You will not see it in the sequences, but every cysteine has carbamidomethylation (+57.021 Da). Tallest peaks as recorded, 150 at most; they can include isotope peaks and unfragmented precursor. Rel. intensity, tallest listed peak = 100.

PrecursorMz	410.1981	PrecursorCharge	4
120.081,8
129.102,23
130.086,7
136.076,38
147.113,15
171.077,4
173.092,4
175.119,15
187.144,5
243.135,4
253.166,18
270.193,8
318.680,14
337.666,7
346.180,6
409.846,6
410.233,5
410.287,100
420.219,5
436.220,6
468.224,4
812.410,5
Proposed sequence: KPAAHADFNYSTGMK 60%; else another sequence or form 40%
Assigned peaks:
120.081	Imm-F
129.102	y(1)-H2O
130.086	y(1)-NH3
136.076	Imm-Y
147.113	y(1)
337.666	b(7)-NH3++
346.180	b(7)++
436.220	y(4)
468.224	b(9)-NH3++

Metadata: Sample source (organism): Caulobacter vibrioides. The study maps protein interaction partners of the cell-division regulator DipM and its autolysin targets in Caulobacter crescentus by crosslinking co-immunoprecipitation and mass spectrometry. These runs belong to the SdpA-FLAG bait experiment, in which the FLAG-tagged lytic transglycosylase SdpA is compared with an untagged SdpA control strain. Sample conditions: strain: NA1000 derivative; material: cells; extract: anti-FLAG co-immunoprecipitation after formaldehyde crosslinking. Digested with trypsin. Spectra were acquired by HCD fragmentation; the instrument was Q Exactive Plus.